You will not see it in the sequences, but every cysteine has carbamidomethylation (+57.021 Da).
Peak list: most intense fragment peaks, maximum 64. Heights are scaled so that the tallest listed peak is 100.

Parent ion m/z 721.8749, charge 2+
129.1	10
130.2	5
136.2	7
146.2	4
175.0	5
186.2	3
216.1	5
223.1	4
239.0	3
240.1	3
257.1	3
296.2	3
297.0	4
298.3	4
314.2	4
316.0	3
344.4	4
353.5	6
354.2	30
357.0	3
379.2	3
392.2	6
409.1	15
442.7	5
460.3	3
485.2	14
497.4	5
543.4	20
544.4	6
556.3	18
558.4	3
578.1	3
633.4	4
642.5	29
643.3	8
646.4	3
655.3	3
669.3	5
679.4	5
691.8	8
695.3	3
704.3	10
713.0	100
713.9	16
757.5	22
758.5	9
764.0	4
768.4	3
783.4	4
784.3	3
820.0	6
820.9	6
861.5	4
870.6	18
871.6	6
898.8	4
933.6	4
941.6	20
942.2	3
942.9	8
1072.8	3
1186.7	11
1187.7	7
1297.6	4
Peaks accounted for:
  543.4 y5
  642.5 y6 +V
  757.5 y7 +D
  379.2 y7 2+
  870.6 y8 +I
  941.6 y9 +A
  1072.8 y10 +M
  1186.7 y12 +GG
  257.1 b2 +QQ
  314.2 b3 +G
  1297.6 y13-NH3
  296.2 b3-H2O
  354.2 b4-NH3
  485.2 b5-NH3
  556.3 b6-NH3
  669.3 b7-NH3
  783.4 b8-H2O
  713.0 parent-H2O 2+
  544.4 y5 M+1
  643.3 y6 M+1
  758.5 y7 M+1
  871.6 y8 M+1
  1187.7 y12 M+1
Ranked matches:
#1 QQGGMAIDVPVATR 99%
Elemental formula: C60H103N19O20S | Monoisotopic mass: 1441.7347 Da | Precursor error: +0.3 ppm | Matched intensity: 62% | Backbone bonds with an ion: 8 of 13 | Precursor neutral mass: 1441.735 Da

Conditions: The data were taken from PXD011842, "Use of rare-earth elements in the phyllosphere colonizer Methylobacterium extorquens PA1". Sample source (organism): Methylorubrum extorquens PA1. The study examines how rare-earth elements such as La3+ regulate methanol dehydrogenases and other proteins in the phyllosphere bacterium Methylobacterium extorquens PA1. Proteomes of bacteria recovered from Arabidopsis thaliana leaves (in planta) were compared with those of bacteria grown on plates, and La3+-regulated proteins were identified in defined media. The sample: strain: PA1; material: bacterial cells; setting: in planta (Arabidopsis thaliana phyllosphere). Digested with trypsin. Measured on Orbitrap Fusion (HCD). Fragment masses are of low resolution, good to about 0.5 m/z.